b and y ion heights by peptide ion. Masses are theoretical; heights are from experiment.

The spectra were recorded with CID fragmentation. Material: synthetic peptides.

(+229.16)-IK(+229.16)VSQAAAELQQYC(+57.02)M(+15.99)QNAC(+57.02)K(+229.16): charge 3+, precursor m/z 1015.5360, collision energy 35
343.2543 24 b1
376.2757 530 y1
400.2939 60 b3^2+
498.7438 84 y6^2+
507.8392 72 b5^2+
536.3064 265 y2
543.3578 169 b6^2+
578.7592 241 y7^2+
607.3435 217 y3
614.3949 169 b8^2+
660.2908 36 y8^2+
678.9162 638 b9^2+
700.5121 72 b2
721.3864 277 y4
724.3201 72 y9^2+
735.4583 698 b10^2+
788.3494 48 y10^2+
799.5806 903 b3
849.4450 229 y5
863.5168 999 b12^2+
886.6126 96 b4
944.9313 397 y13^2+
945.0485 421 b13^2+
980.4498 217 y14^2+
996.4804 156 y6
1025.0638 36 b14^2+
1085.7083 132 b6
1098.5815 156 b15^2+
1123.5137 48 y17^2+
1156.5111 433 y7
1162.6108 180 b16^2+
1173.0480 24 y18^2+
1219.6322 337 b17^2+
1227.7825 96 b8
1255.1508 554 b18^2+
1319.5743 361 y8
1335.1661 156 b19^2+
1351.6769 12 y19^2+
1356.8251 132 b9
1447.6329 144 y9
1469.9092 156 b10
1575.6915 72 y10
1597.9678 156 b11
1688.7756 72 y11
1726.0264 24 b12
1889.0897 48 b13

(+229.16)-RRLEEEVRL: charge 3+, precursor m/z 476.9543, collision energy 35
271.6898 59 b2^2+
387.2714 411 y3
392.7532 118 b4^2+
457.2745 529 b5^2+
516.3140 59 y4
522.2958 999 y8^2+
571.3300 118 b7^2+
645.3566 59 y5

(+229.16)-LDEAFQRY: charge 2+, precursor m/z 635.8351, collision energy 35
343.2543 108 b1
458.2812 999 b2
466.2408 54 y3
545.2982 540 b7^2+
587.3238 378 b3
613.3093 81 y4
658.3609 378 b4
684.3464 405 y5
805.4293 351 b5
813.3890 837 y6
928.4159 243 y7
933.4879 243 b6

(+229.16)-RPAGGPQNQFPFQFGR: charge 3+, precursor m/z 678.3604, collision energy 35
513.7614 166 y8^2+
554.3612 166 b3
568.3121 416 b9^2+
641.8463 166 b10^2+
654.3358 83 y5
751.3886 999 y6
763.9069 333 b12^2+
824.4050 250 y15^2+
827.9362 250 b13^2+
893.5154 83 b7
898.4570 333 y7
929.9811 83 b15^2+
1026.5156 83 y8

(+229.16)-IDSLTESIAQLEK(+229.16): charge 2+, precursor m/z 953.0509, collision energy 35
343.2543 150 b1
376.2757 490 y1
458.2812 999 b2
505.3183 400 y2
545.3132 330 b3
618.4024 450 y3
658.3973 370 b4
746.4610 380 y4
759.4450 330 b5
817.4981 999 y5
888.4876 629 b6
930.5822 460 y6
975.5196 410 b7
1017.6142 759 y7
1088.6036 290 b8
1146.6567 390 y8
1159.6407 500 b9
1247.7045 659 y9
1287.6993 430 b10
1360.7885 170 y10
1400.7834 320 b11
1447.8206 989 y11
1529.8260 450 b12
1562.8475 410 y12

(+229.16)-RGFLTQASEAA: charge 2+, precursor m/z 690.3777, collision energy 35
466.7794 74 b6^2+
502.2979 111 b7^2+
545.8140 185 b8^2+
610.3353 999 b9^2+
645.8538 629 b10^2+
932.5515 37 b6
1003.5886 37 b7

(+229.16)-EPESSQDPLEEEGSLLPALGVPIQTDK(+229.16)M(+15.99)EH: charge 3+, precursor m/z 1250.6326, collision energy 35
359.2128 40 b1
567.2766 20 y7^2+
585.3082 110 b3
672.3402 330 b4
721.8792 30 y10^2+
750.3899 60 y11^2+
759.3722 50 b5
789.4127 110 y4
806.9319 50 y12^2+
887.4308 190 b6
890.9769 220 y14^2+
904.4396 40 y5
947.5189 90 y15^2+
1002.4578 919 b7
1004.0610 70 y16^2+
1005.4872 70 y6
1047.5769 20 y17^2+
1076.0876 30 y18^2+
1099.5105 30 b8
1133.5459 50 y7
1140.6090 30 y19^2+
1205.1302 50 y20^2+
1212.5946 230 b9
1326.1936 40 y22^2+
1341.6372 320 b10
1343.6826 999 y9
1374.7200 230 y23^2+
1442.7511 60 y10
1470.6798 120 b11
1499.7726 290 y11
1583.2948 20 y27^2+
1599.7223 90 b12
1612.8566 70 y12
1656.7438 40 b13
1659.8715 20 b27^2+
1683.8937 20 y13
1696.3424 50 y29^2+
1743.7759 30 b14
1780.9465 529 y14
1797.9105 50 b29^2+
1856.8599 110 b15
1894.0305 40 y15
1969.9440 330 b16

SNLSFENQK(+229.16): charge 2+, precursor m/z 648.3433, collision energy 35
202.0822 100 b2
315.1663 190 b3
374.2136 20 y4^2+
376.2757 889 y1
402.1983 150 b4
447.7478 70 y5^2+
491.2638 140 y6^2+
504.3343 470 y2
547.8058 460 y7^2+
549.2667 130 b5
604.8273 130 y8^2+
618.3773 999 y3
678.3093 190 b6
747.4199 789 y4
792.3522 130 b7
894.4882 669 y5
920.4108 240 b8
981.5203 639 y6
1094.6044 60 y7

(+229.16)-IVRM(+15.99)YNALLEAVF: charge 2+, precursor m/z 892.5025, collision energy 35
343.2543 10 b1
547.3049 20 b7^2+
603.8469 60 b8^2+
660.3890 70 b9^2+
691.4025 20 y6
724.9103 420 b10^2+
745.4592 40 b4
760.4288 999 b11^2+
762.4396 10 y7
809.9631 699 b12^2+
1093.6025 10 b7
1206.6866 30 b8
1319.7708 30 b9
1448.8132 10 b10
1519.8503 10 b11

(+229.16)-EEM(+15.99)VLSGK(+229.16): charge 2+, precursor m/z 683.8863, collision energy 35
433.2972 500 y2
488.2554 999 b2
520.3292 999 y3
633.4133 500 y4

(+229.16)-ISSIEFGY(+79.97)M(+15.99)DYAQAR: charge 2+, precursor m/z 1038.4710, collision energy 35
343.2543 140 b1
374.2146 50 y3
430.2863 130 b2
445.2518 70 y4
517.3184 190 b3
608.3151 999 y5
630.4024 280 b4
659.2521 40 y10^2+
723.3420 70 y6
759.4450 589 b5
780.3154 20 y12^2+
823.8315 20 y13^2+
867.3475 20 y14^2+
870.3774 70 y7
906.5134 330 b6
963.5349 140 b7
1113.4071 50 y8
1170.4286 230 y9
1206.5646 130 b8
1317.4969 350 y10
1353.6000 50 b9
1446.5396 80 y11
1468.6268 490 b10
1559.6237 60 y12
1631.6902 60 b11
1646.6556 70 y13
1702.7273 50 b12
1733.6876 150 y14
1830.7859 40 b13
1901.8230 60 b14

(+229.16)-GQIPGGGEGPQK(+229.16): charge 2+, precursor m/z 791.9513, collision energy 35
287.1917 60 b1
376.2757 60 y1
415.2502 410 b2
528.3343 440 b3
601.3871 70 y3
658.4086 270 y4
682.4086 30 b5
739.4300 30 b6
844.4726 40 y6
901.4941 50 y7
925.4941 170 b8
958.5155 50 y8
982.5155 40 b9
1055.5682 999 y9
1168.6523 60 y10
1207.6268 40 b11